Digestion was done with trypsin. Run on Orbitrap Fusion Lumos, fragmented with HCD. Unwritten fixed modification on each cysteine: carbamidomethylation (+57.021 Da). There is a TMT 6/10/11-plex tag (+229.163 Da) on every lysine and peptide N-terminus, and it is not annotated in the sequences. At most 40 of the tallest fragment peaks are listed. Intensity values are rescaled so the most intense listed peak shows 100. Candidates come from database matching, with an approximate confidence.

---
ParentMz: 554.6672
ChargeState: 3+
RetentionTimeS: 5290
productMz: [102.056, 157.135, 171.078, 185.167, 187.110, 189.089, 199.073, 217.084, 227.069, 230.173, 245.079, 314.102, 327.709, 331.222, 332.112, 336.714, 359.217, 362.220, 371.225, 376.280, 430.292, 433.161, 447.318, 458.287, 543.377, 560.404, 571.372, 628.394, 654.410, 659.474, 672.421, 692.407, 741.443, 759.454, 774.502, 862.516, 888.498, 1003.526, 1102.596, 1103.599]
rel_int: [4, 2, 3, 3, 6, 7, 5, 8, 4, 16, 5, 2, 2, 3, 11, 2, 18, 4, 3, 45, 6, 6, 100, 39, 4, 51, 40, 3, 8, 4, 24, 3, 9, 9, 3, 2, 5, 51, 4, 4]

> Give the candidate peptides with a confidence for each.
EVITSEDVLAK
Confidence: confident, 99%
Close rivals: none

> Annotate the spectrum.
y2+ (447.318); b7+ (1003.526); y3+ (560.404); y1+ (376.280); b3+ (571.372); b2+ (458.287); b4+ (672.421); b1+ (359.217); whole tag (230.173); int SED (332.112); b5+ (759.454); b5-H2O+ (741.443); b4-H2O+ (654.410); int SE (217.084); int TS (189.089); a2+ (430.292); int TSED (433.161); b6+ (888.498); int ED (245.079); int SE-H2O (199.073); y4+ (659.474); int ED-H2O (227.069); a3+ (543.377); imm. E (102.056); b8+ iso1 (1103.599); b8+ (1102.596); a1+ (331.222); y5+ (774.502); int TS-H2O (171.078); int SED-H2O (314.102)

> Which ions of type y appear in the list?
y1, y2, y3, y4 and y5.

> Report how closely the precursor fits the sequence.
m/z calculated: 554.6624. Resulting error: +8.7 ppm.

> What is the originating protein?
Nucleotide sugar dehydrogenase (Dhaf_4504, B8FWK7), residues 6 to 16.

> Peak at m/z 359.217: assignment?
m/z 359.217 is labelled b1+, which refers to the first residue (E), charge 1+.